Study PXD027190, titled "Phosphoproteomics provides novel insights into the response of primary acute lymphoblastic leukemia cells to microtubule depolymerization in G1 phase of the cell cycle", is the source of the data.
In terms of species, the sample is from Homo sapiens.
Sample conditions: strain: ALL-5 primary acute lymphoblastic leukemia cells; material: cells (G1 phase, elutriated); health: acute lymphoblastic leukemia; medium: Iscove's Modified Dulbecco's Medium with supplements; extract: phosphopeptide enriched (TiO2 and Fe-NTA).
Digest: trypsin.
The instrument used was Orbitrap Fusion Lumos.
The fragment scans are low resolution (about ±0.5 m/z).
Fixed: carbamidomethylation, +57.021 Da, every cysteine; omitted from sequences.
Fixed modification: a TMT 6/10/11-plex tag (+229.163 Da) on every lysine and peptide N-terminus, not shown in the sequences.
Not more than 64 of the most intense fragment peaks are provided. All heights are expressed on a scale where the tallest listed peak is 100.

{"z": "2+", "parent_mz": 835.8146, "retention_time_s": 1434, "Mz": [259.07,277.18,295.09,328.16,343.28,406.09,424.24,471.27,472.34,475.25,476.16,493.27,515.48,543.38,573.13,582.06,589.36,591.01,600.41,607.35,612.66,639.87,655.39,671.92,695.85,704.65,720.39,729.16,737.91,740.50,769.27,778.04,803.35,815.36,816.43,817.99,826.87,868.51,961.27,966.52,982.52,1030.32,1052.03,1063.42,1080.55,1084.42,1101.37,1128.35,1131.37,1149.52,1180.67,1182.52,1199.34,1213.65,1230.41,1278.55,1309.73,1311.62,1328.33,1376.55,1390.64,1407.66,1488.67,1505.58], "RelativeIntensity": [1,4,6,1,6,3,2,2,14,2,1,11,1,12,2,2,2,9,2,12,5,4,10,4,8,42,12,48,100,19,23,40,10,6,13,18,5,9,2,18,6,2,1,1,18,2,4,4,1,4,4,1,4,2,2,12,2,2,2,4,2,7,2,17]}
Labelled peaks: y2 +EM[+15.9949] at 295.09, y3 +E at 424.24, y4 +S[+79.9663] at 591.01, y7 +QQN at 961.27, y8 +S[+79.9663] at 1128.35, y9 +A at 1199.34, y10 +E at 1328.33, b1 +L at 343.28, b2 +E at 472.34, b3 +A at 543.38, b6 +S[+79.9663]QQ at 966.52, b7 +N at 1080.55, b9 +S[+79.9663]E at 1376.55, b10 +E at 1505.58, y2-H2O at 277.18, y3-H2O at 406.09, y4-H3PO4 at 493.27, y5-H3PO4 at 607.35, y6-H2O at 815.36, y8-H3PO4 at 1030.32, y9-H3PO4 at 1101.37, b5-H3PO4 at 740.50, b6-H3PO4 at 868.51, b7-H3PO4 at 982.52, b8-H3PO4 at 1149.52, b9-H3PO4 at 1278.55, b10-H3PO4 at 1407.66, parent-H2O 2+ at 826.87
Rank 1: LEAS[+79.9663]QQNS[+79.9663]EEM[+15.9949]
ID confidence: secure
Formula: C57[13C]4H102N15[15N]O32P2S; Precursor error: -0.0 ppm; Share of listed intensity explained: 37%; Bonds covered: 9 of 10; Protein's organism: Homo sapiens; Residues whose order the peaks leave open: none